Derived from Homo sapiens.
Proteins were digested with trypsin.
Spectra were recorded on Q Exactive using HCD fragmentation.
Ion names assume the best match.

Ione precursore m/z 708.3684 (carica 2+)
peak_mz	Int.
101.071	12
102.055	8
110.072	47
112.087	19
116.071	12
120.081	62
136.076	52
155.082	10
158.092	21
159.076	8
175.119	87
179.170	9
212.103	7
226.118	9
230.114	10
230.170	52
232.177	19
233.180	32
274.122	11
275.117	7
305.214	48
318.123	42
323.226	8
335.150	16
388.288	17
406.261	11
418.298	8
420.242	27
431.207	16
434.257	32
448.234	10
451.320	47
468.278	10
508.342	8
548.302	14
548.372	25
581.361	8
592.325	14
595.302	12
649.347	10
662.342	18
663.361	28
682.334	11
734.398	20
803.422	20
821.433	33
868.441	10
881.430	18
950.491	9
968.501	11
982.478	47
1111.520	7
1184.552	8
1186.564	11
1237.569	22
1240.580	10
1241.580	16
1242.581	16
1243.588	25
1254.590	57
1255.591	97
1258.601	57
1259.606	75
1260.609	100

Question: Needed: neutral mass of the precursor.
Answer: Subtract 1.00728 from the m/z and multiply the result by 2: 1414.722 Da.

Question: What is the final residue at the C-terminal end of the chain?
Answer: Arginine (R).

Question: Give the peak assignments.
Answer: 175.119 (y1); 120.081 (imm(F)); 305.214 (whole tag); 982.478 (y9); 318.123 (y2-NH3); 821.433 (b6); 434.257 (b1); 663.361 (b4); 158.092 (y1-NH3); 803.422 (b6-H2O); 734.398 (b5); 112.087 (imm(R-NH3)); 881.430 (y8); 431.207 (y3-NH3); 335.150 (y2); 592.325 (b3); 595.302 (y4); 682.334 (y5); 406.261 (a1); 968.501 (b7); 448.234 (y3); 230.114 (TGA internal); 950.491 (b7-H2O); 102.055 (imm(E)); 212.103 (TGA-H2O internal)

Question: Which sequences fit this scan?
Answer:
- [+304.2071]-ETGAASFLC[+57.0215]R, probability 0.99

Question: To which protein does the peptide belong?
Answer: Tripeptidyl-peptidase 2 (TPP2, P29144), residues 20 to 29.

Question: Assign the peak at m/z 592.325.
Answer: Peak at m/z 592.325, assigned b3: the first 3 residues (ETG), charge 1+.